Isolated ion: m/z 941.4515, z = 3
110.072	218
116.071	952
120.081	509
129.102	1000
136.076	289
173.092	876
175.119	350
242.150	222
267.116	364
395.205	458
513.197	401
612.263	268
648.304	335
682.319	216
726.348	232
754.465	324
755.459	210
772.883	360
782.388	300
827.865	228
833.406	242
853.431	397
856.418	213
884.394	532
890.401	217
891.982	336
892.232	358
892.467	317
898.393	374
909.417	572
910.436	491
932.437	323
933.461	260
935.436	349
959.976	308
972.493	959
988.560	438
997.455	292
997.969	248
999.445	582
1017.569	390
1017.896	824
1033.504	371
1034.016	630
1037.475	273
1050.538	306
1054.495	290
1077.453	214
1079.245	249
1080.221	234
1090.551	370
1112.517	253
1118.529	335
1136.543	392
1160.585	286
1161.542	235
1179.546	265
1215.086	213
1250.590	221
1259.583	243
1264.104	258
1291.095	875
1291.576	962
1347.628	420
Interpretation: KLSEEEILENQDLFLTSEATDYGR with a sodium ion in place of a proton (+21.982 Da); the site is not settled - 40%
Ions assigned: 120.081 -> immonium F | 136.076 -> immonium Y | 175.119 -> y1+ | 395.205 -> y3+ | 682.319 -> y6+ | 782.388 -> b13++ | 898.393 -> y8+ | 935.436 -> p-H2O+++ | 997.455 -> y17++ | 997.969 -> b17-NH3++ | 999.445 -> y9+ | 1112.517 -> y10+ | 1118.529 -> y19++ | 1259.583 -> y11+ | 1291.095 -> y22++ | 1347.628 -> y23++

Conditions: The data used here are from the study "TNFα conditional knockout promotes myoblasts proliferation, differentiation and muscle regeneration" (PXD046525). The sample material stems from Mus musculus. Recorded for this sample: material: primary myoblasts; genotype: floxed control (Tnf flox); time: 2 days differentiation; extract: cytoplasmic protein fraction. The protease here was trypsin. Acquired on Orbitrap Exploris 480 with HCD.